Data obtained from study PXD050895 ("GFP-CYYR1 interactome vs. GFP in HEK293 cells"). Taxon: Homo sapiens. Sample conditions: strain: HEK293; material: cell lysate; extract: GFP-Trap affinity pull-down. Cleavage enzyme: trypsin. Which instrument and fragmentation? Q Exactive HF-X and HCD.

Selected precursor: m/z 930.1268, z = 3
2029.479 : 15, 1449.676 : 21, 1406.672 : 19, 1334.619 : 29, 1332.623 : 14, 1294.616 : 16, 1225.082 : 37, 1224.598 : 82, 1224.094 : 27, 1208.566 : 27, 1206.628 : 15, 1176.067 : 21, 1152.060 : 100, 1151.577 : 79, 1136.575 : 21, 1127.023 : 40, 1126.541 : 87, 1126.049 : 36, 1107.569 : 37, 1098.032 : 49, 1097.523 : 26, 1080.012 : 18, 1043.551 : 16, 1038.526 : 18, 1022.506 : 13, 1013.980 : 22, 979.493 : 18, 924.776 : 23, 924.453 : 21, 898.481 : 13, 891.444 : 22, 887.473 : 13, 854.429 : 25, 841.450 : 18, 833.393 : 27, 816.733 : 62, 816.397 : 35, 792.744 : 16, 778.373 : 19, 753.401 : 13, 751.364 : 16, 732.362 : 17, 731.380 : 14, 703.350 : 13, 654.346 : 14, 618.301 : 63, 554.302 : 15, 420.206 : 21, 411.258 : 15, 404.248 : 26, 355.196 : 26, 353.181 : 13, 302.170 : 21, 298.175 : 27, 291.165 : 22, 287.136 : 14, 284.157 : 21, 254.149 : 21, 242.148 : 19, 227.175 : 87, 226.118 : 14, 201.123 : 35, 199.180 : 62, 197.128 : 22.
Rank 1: SLTANPELIDRLACLSEEGNEIESGK, probability 90%
PTMs: none; Taxon: Homo sapiens; Precursor neutral mass: 2787.359 Da; Order taken from the database: S1-L2, P6-E7, L8-E18, G19-I22, S24-K26
Annotation:
2029.479 : 15 (unknown), 1449.676 : 21 (unknown), 1406.672 : 19 (unknown), 1334.619 : 29 (unknown), 1332.623 : 14 (unknown), 1294.616 : 16 (y24++), 1225.082 : 37 (unknown), 1224.598 : 82 (unknown), 1224.094 : 27 (unknown), 1208.566 : 27 (y22++), 1206.628 : 15 (unknown), 1176.067 : 21 (b22-H2O++), 1152.060 : 100 (unknown), 1151.577 : 79 (y21++), 1136.575 : 21 (unknown), 1127.023 : 40 (unknown), 1126.541 : 87 (unknown), 1126.049 : 36 (unknown), 1107.569 : 37 (unknown), 1098.032 : 49 (unknown), 1097.523 : 26 (unknown), 1080.012 : 18 (unknown), 1043.551 : 16 (unknown), 1038.526 : 18 (y19++), 1022.506 : 13 (unknown), 1013.980 : 22 (unknown), 979.493 : 18 (unknown), 924.776 : 23 (unknown), 924.453 : 21 (precursor-NH3+++), 898.481 : 13 (unknown), 891.444 : 22 (unknown), 887.473 : 13 (unknown), 854.429 : 25 (unknown), 841.450 : 18 (unknown), 833.393 : 27 (y8), 816.733 : 62 (unknown), 816.397 : 35 (unknown), 792.744 : 16 (unknown), 778.373 : 19 (unknown), 753.401 : 13 (unknown), 751.364 : 16 (unknown), 732.362 : 17 (unknown), 731.380 : 14 (unknown), 703.350 : 13 (unknown), 654.346 : 14 (unknown), 618.301 : 63 (unknown), 554.302 : 15 (unknown), 420.206 : 21 (y4), 411.258 : 15 (unknown), 404.248 : 26 (unknown), 355.196 : 26 (b4-H2O), 353.181 : 13 (unknown), 302.170 : 21 (b3), 298.175 : 27 (unknown), 291.165 : 22 (y3), 287.136 : 14 (unknown), 284.157 : 21 (b3-H2O), 254.149 : 21 (unknown), 242.148 : 19 (unknown), 227.175 : 87 (unknown), 226.118 : 14 (unknown), 201.123 : 35 (b2), 199.180 : 62 (unknown), 197.128 : 22 (unknown).